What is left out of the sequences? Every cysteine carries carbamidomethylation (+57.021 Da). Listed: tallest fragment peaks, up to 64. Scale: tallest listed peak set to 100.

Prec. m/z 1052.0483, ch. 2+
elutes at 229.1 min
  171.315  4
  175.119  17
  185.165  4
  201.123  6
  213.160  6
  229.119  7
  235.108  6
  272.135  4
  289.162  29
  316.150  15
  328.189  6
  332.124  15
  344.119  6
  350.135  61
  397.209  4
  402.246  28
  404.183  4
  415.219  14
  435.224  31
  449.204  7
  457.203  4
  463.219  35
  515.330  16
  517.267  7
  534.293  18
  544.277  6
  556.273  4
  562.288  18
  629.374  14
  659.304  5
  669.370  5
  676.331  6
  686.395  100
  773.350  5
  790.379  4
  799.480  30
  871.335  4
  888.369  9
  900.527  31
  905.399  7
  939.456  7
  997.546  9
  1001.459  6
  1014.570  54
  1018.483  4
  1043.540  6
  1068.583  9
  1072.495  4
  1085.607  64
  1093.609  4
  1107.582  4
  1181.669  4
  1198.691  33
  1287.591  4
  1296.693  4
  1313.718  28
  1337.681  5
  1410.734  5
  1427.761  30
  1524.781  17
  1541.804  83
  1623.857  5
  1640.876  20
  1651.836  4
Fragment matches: 175.119 y1; 289.162 y2; 402.246 y3; 515.330 y4; 629.374 y5; 686.395 y6; 799.480 y7; 900.527 y8; 1014.570 y9; 1085.607 y10; 1198.691 y11; 1313.718 y12; 1427.761 y13; 1541.804 y14; 1640.876 y15; 235.108 b2; 350.135 b3; 463.219 b4; 562.288 b5; 676.331 b6; 790.379 b7; 905.399 b8; 1018.483 b9; 272.135 y2-NH3; 669.370 y6-NH3; 997.546 y9-NH3; 1068.583 y10-NH3; 1181.669 y11-NH3; 1296.693 y12-NH3; 1410.734 y13-NH3; 1524.781 y14-NH3; 1623.857 y15-NH3; 332.124 b3-H2O; 544.277 b5-H2O; 659.304 b6-NH3; 773.350 b7-NH3; 888.369 b8-NH3; 1001.459 b9-NH3; 1072.495 b10-NH3; 1287.591 b12-NH3; 435.224 a4; 534.293 a5; 1043.540 precursor-NH3^2; 185.165 internal LV-CO; 201.123 internal DL-CO; 213.160 internal LV; 229.119 internal DL; 316.150 internal SDL; 328.189 internal DLV; 344.119 internal NND; 415.219 internal SDLV; 457.203 internal NNDL
Top hit: FSDLVNNDLANTIGNLLNR [confident, 99%]
Precursor error: +3.0 ppm
Share of listed intensity explained: 94%
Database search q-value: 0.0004

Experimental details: Enzyme used for proteolysis: trypsin. Measured on Q Exactive (HCD).